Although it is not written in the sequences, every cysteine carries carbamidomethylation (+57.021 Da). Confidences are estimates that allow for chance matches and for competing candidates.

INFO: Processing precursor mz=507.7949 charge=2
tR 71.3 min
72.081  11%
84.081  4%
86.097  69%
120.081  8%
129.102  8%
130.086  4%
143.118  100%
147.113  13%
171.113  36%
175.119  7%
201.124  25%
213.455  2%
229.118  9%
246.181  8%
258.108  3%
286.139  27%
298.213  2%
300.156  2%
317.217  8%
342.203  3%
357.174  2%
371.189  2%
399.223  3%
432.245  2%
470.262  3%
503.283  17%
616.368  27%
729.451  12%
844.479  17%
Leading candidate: GLN[Deamidated]ILADAVK
Match confidence: high, 99%
Alternatives: none found
Modified residues: deamidation on N3; Formula: C45H79N11O15; Mass error: -0.5 ppm; Explained intensity: 95%; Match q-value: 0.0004; Observed mass: 1013.575 Da; Order not shown by the fragments: G1-L2
Fragment annotation:
72.081 → V immonium
84.081 → K-NH3 immonium
86.097 → L/I immonium
129.102 → y1-H2O
130.086 → y1-NH3
143.118 → a2
147.113 → y1
171.113 → b2
201.124 → internal LN[Deamidated]-CO
229.118 → internal LN[Deamidated]
246.181 → y2
258.108 → internal ADA
286.139 → b3
298.213 → internal ILA
300.156 → internal LAD
317.217 → y3
342.203 → internal LN[Deamidated]I
357.174 → internal ADAV
399.223 → b4
432.245 → y4
503.283 → y5
616.368 → y6
729.451 → y7
844.479 → y8

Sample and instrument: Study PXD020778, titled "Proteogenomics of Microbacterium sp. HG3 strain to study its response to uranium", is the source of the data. Sample: Microbacterium sp. Conditions of this sample: strain: HG3. Enzyme: trypsin. The mass spectrometer used for acquisition was Q Exactive HF.